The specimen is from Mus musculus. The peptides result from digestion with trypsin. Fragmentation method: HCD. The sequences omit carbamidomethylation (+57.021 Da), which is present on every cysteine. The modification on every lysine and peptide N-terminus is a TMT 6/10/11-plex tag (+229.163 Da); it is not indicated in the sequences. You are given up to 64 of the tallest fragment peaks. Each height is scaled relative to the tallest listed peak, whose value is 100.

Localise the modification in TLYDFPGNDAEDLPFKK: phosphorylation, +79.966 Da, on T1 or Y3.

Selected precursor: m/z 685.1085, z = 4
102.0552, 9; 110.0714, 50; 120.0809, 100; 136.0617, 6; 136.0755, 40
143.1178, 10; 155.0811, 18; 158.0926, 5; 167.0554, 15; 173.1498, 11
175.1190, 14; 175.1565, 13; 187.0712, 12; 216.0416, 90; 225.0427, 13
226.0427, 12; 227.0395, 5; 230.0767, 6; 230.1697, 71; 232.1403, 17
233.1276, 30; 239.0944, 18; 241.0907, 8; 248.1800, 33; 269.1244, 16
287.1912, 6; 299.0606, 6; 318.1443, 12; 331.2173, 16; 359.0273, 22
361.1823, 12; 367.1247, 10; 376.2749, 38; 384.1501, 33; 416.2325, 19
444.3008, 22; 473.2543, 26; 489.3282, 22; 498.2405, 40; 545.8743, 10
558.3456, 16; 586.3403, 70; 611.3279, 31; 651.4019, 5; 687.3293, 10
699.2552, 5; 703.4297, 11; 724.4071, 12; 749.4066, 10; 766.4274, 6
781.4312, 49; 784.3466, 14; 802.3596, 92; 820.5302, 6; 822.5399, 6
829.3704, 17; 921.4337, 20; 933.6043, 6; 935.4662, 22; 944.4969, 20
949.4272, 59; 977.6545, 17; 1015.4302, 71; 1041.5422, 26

The location is Y3: TLY[+79.9663]DFPGNDAEDLPFKK. Y3 accounts for b1+ at 331.2173 and b2+ at 444.3008, which T1 cannot do.

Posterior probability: 99%
Interpreted peaks:
* 102.0552 = immonium E
* 120.0809 = immonium F
* 136.0755 = immonium Y
* 216.0416 = immonium Y(ph)
* 230.1697 = intact tag
* 269.1244 = PGN internal
* 331.2173 = b1+
* 376.2749 = y1+
* 384.1501 = PGND internal
* 444.3008 = b2+
* 489.3282 = y4++
* 545.8743 = y5++
* 687.3293 = b3+
* 703.4297 = y8++
* 784.3466 = b4-H2O+
* 802.3596 = b4+
* 921.4337 = a5+
* 949.4272 = b5+
* 977.6545 = y4+